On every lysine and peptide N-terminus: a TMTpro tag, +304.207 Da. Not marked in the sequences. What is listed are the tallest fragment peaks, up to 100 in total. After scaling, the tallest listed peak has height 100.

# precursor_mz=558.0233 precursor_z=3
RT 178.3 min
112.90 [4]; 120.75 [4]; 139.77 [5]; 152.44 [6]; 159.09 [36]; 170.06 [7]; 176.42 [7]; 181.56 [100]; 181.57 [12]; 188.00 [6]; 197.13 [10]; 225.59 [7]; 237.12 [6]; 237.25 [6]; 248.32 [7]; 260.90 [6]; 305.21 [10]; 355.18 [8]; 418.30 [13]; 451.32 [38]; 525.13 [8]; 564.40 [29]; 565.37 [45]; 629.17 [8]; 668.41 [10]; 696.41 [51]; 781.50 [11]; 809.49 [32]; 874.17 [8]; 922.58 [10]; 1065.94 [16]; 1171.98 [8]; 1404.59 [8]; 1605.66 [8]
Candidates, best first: {"LFMILWLK": "confident, 99%"}
Modified residues: only the fixed ones
Precursor mass error: +2.3 ppm
Intensity explained: 51%
Bonds covered: 7 of 7
Ions assigned: 451.32 y1 | 564.40 y2 | 418.30 b1 | 565.37 b2 | 696.41 b3 | 809.49 b4 | 922.58 b5 | 668.41 a3 | 781.50 a4 | 159.09 imm. W | 305.21 whole tag

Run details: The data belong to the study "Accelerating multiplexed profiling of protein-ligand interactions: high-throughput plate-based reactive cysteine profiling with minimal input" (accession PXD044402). Sampled organism(s): Homo sapiens. Experimental condition: strain: HEK293T; material: cell lysate; extract: DBIA-labelled cysteine peptides, streptavidin enrichment. The enzyme used for digestion was trypsin. The measurements used Orbitrap Eclipse as the mass spectrometer and HCD for fragmentation.